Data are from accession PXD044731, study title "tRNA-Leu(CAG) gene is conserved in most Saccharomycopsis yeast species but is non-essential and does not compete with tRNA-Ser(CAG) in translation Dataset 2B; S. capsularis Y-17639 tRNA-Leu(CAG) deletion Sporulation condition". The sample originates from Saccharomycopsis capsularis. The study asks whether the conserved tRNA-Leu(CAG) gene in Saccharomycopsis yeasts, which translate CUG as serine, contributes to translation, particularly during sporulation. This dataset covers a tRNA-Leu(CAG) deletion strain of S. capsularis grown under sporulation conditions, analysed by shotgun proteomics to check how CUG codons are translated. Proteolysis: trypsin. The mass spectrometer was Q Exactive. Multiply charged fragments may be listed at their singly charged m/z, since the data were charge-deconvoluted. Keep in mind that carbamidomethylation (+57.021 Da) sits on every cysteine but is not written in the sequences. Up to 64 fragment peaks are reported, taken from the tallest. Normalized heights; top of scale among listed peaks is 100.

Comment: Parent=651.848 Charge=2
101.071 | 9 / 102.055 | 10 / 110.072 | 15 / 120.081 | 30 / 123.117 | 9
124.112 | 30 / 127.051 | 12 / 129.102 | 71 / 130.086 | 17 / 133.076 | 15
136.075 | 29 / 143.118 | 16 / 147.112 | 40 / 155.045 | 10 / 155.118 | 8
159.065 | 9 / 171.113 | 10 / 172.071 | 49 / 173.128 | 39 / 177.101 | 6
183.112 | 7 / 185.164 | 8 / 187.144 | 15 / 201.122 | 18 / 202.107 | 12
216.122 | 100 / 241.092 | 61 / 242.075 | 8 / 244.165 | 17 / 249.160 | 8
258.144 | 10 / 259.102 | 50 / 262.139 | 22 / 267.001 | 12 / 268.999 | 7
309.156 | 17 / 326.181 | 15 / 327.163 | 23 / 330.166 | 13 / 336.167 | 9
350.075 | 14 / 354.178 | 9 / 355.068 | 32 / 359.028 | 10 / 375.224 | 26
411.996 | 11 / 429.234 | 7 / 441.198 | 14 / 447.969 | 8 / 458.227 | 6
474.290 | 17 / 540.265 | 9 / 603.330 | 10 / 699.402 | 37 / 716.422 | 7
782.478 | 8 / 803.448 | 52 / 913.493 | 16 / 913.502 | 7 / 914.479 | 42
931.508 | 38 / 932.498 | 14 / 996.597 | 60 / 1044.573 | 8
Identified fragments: 147.112: y1+; 262.139: y2+; 375.224: y3+; 474.290: y4+; 603.330: y5+; 716.422: y6+; 803.448: y7+; 931.508: y8+; 172.071: b2+; 259.102: b3+; 129.102: y1-H2O+; 130.086: y1-NH3+; 913.502: y8-H2O+; 914.479: y8-NH3+; 155.045: b2-NH3+; 241.092: b3-H2O+; 242.075: b3-NH3+; 354.178: b4-H2O+; 330.166: internal SIE; 429.234: internal SIEV; 101.071: immonium Q; 102.055: immonium E
Rank 1: GNSIQSIEVLDK (secure, 99%)
Mods: none
Molecular formula: C55H95N15O21
Order not shown by the fragments: G1-N2